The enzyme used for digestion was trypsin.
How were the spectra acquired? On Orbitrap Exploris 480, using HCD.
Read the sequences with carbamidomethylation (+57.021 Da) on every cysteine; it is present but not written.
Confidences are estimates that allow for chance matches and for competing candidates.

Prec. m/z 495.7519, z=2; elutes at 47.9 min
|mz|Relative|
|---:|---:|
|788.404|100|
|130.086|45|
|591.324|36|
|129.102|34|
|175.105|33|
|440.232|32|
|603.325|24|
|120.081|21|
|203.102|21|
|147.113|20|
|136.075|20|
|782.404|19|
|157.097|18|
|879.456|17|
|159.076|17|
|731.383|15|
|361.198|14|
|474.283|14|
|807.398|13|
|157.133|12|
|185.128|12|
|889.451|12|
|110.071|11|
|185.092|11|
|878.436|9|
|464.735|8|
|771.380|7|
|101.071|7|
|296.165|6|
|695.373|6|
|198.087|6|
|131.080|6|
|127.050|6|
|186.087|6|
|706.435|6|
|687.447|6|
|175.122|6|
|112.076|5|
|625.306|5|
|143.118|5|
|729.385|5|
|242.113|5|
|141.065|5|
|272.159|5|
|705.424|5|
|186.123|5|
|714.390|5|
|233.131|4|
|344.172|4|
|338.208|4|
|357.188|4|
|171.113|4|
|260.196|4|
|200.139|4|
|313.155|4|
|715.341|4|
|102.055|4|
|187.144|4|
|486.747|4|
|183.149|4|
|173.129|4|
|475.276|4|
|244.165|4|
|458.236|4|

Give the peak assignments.
y(2) +WR: 361.20
y(3) +I: 474.28
y(4) +E: 603.33
y(5) +Q: 731.38
y(6) +G: 788.40
y(7) +T: 889.45
b(2) +TT: 203.10
y(2)-NH3: 344.17
y(5)-H2O^2+: 357.19
y(6)-NH3: 771.38
b(2)-H2O: 185.09
b(3)-H2O: 242.11
precursor-H2O^2+: 486.75
Q immonium: 101.07
E immonium: 102.06

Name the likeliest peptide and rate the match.
TTGQEIWR, very strong

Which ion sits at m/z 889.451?
m/z 889.451 is due to y(7), that is, the last 7 residues (TGQEIWR), charge 1+.

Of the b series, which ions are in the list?
b2.

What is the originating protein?
Cysteine synthase (HMPREF2531_01969, A0A139LJ16, Bacteroides intestinalis), residues 160 to 167 (not unique: other genes encoding it, 1).